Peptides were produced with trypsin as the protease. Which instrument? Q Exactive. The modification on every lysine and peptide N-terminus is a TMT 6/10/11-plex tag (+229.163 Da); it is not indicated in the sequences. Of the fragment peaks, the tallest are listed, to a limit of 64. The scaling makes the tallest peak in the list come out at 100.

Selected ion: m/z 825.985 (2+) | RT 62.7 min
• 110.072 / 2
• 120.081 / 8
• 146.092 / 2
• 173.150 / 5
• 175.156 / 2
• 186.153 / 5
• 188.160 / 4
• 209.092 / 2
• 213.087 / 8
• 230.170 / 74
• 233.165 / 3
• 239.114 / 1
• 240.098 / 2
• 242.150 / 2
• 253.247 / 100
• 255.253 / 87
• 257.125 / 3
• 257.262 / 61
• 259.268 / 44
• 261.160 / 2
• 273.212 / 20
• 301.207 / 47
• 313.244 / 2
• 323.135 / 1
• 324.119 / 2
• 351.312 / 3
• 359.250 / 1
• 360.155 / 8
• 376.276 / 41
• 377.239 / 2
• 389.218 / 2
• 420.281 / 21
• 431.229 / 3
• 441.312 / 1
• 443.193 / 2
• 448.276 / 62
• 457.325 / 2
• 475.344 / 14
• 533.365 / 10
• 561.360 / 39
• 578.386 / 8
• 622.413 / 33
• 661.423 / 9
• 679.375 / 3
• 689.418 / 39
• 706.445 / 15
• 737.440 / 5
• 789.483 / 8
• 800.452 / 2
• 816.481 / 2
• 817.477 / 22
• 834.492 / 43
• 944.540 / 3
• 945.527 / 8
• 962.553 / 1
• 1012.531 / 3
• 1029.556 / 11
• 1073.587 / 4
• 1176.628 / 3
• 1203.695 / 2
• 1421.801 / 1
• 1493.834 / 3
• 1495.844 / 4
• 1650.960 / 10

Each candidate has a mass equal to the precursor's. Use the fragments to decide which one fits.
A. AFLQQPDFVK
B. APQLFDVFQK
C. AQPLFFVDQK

Candidate A.

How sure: 99%
Fragment ions: 120.081 -> Imm-F; 213.087 -> internal-PD; 230.170 -> cleaved tag; 233.165 -> internal-FL-CO; 242.150 -> internal-LQ; 257.125 -> internal-QQ; 261.160 -> internal-FL; 273.212 -> a1; 301.207 -> b1; 359.250 -> y1-NH3; 360.155 -> internal-PDF; 376.276 -> y1; 389.218 -> internal-FLQ; 420.281 -> a2; 448.276 -> b2; 475.344 -> y2; 533.365 -> a3; 561.360 -> b3; 622.413 -> y3; 661.423 -> a4; 689.418 -> b4; 737.440 -> y4; 789.483 -> a5; 800.452 -> b5-NH3; 816.481 -> y5-H2O; 817.477 -> b5; 834.492 -> y5; 944.540 -> y6-H2O; 945.527 -> y6-NH3; 962.553 -> y6; 1012.531 -> b7-NH3; 1029.556 -> b7; 1073.587 -> y7-NH3; 1176.628 -> b8; 1203.695 -> y8; 1650.960 -> precursor